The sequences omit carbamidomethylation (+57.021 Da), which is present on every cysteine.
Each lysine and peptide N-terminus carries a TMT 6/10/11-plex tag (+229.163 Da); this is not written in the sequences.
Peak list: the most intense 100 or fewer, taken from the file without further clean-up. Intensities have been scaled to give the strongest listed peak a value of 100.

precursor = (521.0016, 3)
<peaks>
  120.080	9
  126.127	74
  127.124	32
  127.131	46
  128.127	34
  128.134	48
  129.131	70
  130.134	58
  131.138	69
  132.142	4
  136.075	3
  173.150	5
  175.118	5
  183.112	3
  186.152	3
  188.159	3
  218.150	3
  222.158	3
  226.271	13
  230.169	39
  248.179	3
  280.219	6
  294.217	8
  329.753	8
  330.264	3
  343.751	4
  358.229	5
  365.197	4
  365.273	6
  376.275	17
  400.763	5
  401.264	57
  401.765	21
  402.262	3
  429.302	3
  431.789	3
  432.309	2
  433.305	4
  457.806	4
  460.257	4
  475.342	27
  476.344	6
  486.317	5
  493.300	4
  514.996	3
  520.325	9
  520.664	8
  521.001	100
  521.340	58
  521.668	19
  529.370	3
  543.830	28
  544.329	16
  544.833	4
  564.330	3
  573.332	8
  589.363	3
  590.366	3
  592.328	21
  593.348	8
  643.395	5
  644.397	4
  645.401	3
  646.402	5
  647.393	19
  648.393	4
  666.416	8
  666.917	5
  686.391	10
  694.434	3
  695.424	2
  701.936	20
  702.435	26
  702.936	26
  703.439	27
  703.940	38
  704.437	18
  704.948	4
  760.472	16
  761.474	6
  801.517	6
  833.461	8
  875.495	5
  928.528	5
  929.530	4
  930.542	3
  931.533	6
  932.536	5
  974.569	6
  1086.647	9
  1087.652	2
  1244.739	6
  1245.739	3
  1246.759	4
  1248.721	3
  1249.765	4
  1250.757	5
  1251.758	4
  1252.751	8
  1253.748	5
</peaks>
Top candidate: KVDLGDVK (prob. 0.99)
Theoretical neutral mass: 1559.9855 Da
Precursor error: -1.6 ppm
Bonds covered: 7 of 7
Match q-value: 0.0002
Taxon: Homo sapiens
Precursor neutral mass: 1559.983 Da
Order taken from the database: none
Ions assigned:
reporter ion	126.127
reporter ion	127.124
reporter ion	127.131
reporter ion	128.127
reporter ion	128.134
reporter ion	129.131
reporter ion	130.134
reporter ion	131.138
reporter ion 13C	132.142
tag ion	230.169
b(1)++	294.217
b(2)++	343.751
y(1)	376.275
b(3)++	401.264
b(3)++ 13C	401.765
b(4)++	457.806
y(2)	475.342
y(2) 13C	476.344
b(5)++	486.317
precursor-H2O+++	514.996
precursor+++	521.001
precursor+++ 13C	521.340
b(6)++	543.830
b(6)++ 13C	544.329
b(6)++ 13C2	544.833
y(3)	590.366
y(4)	647.393
y(4) 13C	648.393
y(5)	760.472
y(5) 13C	761.474
b(3)	801.517
y(6)	875.495
y(7)	974.569
b(6)	1086.647
b(6) 13C	1087.652

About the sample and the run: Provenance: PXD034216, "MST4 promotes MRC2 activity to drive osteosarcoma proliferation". Source organism: Homo sapiens. Recorded for this sample: strain: SaOS-2; material: osteosarcoma cells; tmt mix: MST4 overexpression and empty vector control, three replicates each. The digest was prepared with trypsin. Instrument: Orbitrap Fusion (fragmentation by HCD).